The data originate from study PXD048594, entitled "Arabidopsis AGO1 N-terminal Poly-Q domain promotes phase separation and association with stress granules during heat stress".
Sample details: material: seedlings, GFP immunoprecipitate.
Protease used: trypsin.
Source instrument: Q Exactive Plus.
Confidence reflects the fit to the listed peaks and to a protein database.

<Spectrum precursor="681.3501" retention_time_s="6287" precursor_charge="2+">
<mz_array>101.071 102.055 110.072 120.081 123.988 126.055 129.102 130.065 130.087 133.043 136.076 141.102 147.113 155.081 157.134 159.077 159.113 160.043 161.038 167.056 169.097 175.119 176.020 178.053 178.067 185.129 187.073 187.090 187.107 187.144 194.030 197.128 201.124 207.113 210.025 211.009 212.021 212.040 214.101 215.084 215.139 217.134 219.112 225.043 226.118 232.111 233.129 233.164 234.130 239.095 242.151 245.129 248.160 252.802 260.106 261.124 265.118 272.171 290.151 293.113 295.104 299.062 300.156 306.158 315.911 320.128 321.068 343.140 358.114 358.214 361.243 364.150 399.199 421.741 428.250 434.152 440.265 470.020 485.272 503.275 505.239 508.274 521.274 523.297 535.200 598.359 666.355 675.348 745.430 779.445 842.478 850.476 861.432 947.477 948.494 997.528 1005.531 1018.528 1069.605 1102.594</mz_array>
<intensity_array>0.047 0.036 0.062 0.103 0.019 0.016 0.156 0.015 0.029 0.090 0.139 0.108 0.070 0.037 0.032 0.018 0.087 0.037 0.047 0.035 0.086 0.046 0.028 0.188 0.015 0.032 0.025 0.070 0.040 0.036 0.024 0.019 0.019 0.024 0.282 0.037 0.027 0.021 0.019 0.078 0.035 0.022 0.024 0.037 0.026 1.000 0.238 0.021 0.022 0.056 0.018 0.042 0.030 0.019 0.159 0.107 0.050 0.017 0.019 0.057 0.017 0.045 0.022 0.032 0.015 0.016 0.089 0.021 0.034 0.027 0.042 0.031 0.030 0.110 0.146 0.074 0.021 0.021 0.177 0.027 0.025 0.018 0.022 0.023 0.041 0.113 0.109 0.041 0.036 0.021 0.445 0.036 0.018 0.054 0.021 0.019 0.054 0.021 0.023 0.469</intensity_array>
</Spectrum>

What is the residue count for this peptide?
Its length is 12 residues.

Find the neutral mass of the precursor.
Mass (neutral) 1360.686 Da, computed as (m/z − 1.00728) × 2.

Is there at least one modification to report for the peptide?
Yes: carbamidomethylation on C1.

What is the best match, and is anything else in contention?
C(+57.02)VPYPFIGPPSK [confident]

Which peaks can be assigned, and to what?
mz,ion
232.111,a2
1102.594,y10
842.478,y8
233.129,int PY-CO
485.272,y5
260.106,b2
129.102,y1-H2O
428.250,y4
136.076,imm Y
598.359,y6
421.741,y8++
261.124,int PY
120.081,imm F
133.043,a1
147.113,y1
1005.531,y9
245.129,int PF
675.348,int PYPFIG
155.081,int GP
745.430,y7
130.087,y1-NH3
503.275,y9++
358.214,int PFI
217.134,int PF-CO
521.274,int YPFI
197.128,int VP